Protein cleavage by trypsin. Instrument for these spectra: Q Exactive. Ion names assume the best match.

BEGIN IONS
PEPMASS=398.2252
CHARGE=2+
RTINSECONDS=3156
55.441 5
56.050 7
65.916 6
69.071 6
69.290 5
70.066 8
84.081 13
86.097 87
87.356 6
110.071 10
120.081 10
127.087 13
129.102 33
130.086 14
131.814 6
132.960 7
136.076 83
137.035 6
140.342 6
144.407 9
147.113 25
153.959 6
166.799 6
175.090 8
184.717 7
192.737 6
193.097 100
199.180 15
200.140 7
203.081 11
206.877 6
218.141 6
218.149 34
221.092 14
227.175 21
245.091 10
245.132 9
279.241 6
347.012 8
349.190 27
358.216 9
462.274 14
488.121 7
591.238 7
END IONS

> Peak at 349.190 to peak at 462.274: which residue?
The distance between the peaks is 113.084, which fits the residue mass of leucine or isoleucine (L/I), 113.084.

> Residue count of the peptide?
Residue count: 7.

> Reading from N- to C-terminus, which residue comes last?
Lysine (K).

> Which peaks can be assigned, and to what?
84.081 (immonium K-NH3); 86.097 (immonium L/I); 129.102 (y1-H2O); 130.086 (y1-NH3); 136.076 (immonium Y); 147.113 (y1); 193.097 (a2); 199.180 (internal-IL-CO); 200.140 (y2-H2O); 203.081 (b2-H2O); 218.149 (y2); 221.092 (b2); 227.175 (internal-IL); 245.132 (internal-LM); 349.190 (y3); 358.216 (internal-ILM); 462.274 (y4)

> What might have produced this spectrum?
GYILMAK, probability 99%

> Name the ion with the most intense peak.
The peak at m/z 193.097 is a2: the first 2 residues (GY), charge 1+, minus CO.

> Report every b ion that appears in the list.
b2.